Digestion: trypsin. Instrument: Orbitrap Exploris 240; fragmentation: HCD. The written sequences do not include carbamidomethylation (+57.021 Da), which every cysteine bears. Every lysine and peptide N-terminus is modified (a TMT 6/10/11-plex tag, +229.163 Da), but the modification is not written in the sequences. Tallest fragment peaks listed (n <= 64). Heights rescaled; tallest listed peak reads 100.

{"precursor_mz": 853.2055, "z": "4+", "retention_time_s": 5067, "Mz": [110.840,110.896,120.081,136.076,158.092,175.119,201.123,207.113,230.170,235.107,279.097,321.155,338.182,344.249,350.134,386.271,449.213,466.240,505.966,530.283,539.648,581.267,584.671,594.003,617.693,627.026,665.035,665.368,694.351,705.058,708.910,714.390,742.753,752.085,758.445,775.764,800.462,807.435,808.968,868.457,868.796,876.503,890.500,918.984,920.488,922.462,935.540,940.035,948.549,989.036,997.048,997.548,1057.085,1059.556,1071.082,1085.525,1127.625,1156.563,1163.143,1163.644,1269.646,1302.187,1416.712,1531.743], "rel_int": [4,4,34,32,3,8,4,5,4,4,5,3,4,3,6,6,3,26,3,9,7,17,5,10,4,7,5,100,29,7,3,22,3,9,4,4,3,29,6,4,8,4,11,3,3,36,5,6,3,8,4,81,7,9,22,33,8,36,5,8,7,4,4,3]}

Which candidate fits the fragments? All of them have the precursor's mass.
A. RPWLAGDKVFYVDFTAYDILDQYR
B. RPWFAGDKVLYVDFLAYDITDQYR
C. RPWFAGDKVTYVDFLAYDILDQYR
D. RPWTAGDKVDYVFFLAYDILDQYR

C = RPWFAGDKVTYVDFLAYDILDQYR. b and y ions matched to peaks: 16 for A, 10 for B, 34 for C and 22 for D.

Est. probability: 0.99
Annotation:
F immonium	120.08
Y immonium	136.08
y1-NH3	158.09
y1	175.12
VT internal	201.12
AY-CO internal	207.11
cleaved tag	230.17
AY internal	235.11
YD internal	279.10
y2-NH3	321.16
y2	338.18
AYD internal	350.13
b1	386.27
y3-NH3	449.21
y3	466.24
b9^3+	505.97
b7^2+	530.28
b10^3+	539.65
y4	581.27
b11^3+	594.00
b12^3+	627.03
b13^3+	665.37
y5	694.35
b8^2+	708.91
b14^3+	714.39
b15^3+	752.09
b9^2+	758.45
b16^3+	775.76
b10-NH3^2+	800.46
y6	807.44
b10^2+	808.97
b18^3+	868.46
b18^3+ isotope	868.80
b11^2+	890.50
y7	922.46
b12^2+	940.04
b13-NH3^2+	989.04
b13^2+	997.55
b7	1059.56
b14^2+	1071.08
y8	1085.53
b15^2+	1127.63
y9	1156.56
b16^2+	1163.14
b16^2+ isotope	1163.64
y10	1269.65
b18^2+	1302.19
y11	1416.71
y12	1531.74